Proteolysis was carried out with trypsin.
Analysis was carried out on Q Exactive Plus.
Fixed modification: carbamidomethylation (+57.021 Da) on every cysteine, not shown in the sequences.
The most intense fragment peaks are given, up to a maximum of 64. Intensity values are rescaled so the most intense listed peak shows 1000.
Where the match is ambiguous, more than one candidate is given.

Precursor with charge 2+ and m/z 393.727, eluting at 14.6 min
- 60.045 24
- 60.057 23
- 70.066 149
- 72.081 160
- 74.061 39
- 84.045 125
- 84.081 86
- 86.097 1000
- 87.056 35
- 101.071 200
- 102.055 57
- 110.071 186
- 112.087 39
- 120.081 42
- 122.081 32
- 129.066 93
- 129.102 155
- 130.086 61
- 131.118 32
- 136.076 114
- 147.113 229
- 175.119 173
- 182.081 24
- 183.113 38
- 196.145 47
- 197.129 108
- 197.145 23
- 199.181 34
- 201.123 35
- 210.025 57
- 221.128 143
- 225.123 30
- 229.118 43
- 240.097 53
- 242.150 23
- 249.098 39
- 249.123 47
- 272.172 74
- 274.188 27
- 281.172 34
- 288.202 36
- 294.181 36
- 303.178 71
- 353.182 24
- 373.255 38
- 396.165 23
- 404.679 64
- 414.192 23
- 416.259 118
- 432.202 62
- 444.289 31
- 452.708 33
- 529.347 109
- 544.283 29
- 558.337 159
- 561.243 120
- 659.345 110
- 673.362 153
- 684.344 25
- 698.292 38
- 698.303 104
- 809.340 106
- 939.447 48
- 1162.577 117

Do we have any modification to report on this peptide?
No, none to report.

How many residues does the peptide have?
The peptide has 7 residues.

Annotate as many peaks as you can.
{"y1": 175.119, "y2": 274.188, "y3": 373.255, "y4": 444.289, "y5": 558.337, "y6": 673.362, "b2": 229.118, "a2": 201.123, "immonium V": 72.081, "immonium L/I": 86.097, "immonium N": 87.056, "immonium R-NH3": 112.087}

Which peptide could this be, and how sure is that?
1. IDNAVVR: 99%

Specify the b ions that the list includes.
b2.

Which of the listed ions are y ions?
y1, y2, y3, y4, y5 and y6.